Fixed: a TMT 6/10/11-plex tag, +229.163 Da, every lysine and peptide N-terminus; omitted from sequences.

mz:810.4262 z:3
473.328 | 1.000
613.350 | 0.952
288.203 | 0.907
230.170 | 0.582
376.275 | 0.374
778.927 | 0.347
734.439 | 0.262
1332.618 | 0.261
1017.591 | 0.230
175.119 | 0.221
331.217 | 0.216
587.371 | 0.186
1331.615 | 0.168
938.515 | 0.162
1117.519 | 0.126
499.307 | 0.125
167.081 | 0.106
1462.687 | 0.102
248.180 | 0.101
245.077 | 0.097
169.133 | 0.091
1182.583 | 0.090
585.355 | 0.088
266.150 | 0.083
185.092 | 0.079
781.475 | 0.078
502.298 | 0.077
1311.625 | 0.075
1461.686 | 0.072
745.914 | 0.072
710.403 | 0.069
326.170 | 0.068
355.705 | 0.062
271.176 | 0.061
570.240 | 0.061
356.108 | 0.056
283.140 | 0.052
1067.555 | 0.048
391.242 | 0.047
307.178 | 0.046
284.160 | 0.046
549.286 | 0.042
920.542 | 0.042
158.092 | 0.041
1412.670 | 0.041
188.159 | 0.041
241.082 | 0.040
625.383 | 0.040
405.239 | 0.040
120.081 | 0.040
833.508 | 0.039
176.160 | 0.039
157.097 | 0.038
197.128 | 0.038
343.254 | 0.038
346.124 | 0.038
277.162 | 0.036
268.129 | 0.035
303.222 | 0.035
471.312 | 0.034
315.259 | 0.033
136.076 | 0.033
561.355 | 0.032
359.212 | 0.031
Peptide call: TPANPVEEDETPSVFNPK (very high)
Modifications: only the fixed ones
Theoretical neutral mass: 2428.2528 Da
Error: +1.6 ppm
Intensity explained: 63%
Bond coverage: 15 of 17
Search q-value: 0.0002
Protein's organism: Drosophila melanogaster
Fragment annotation: 120.081 is F immonium, 157.097 is int. PS-CO, 167.081 is int. PS-H2O, 169.133 is int. PV-CO, 185.092 is int. PS, 197.128 is int. PV, 230.170 is cleaved tag, 245.077 is int. ED, 266.150 is int. PSV-H2O, 283.140 is int. PAN, 284.160 is int. PSV, 303.222 is a1, 326.170 is int. PVE, 331.217 is b1, 346.124 is int. DET, 359.212 is y4-NH3++, 376.275 is y1, 471.312 is a3, 473.328 is y2, 499.307 is b3, 570.240 is int. PVEED, 585.355 is a4, 587.371 is y3, 613.350 is b4, 710.403 is b5, 734.439 is y4, 833.508 is y5, 920.542 is y6, 938.515 is b7, 1017.591 is y7, 1067.555 is b8, 1182.583 is b9, 1311.625 is b10, 1412.670 is b11

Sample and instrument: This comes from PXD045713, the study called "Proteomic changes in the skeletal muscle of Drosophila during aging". Sample: Drosophila melanogaster. Sample conditions: run type: fraction series; strain: w1118; material: thorax (skeletal muscle), male; mixed conditions: age 1 week and 8 weeks; fraction: 8. Protease: trypsin. The spectra come from Orbitrap Fusion, and fragmentation was by HCD.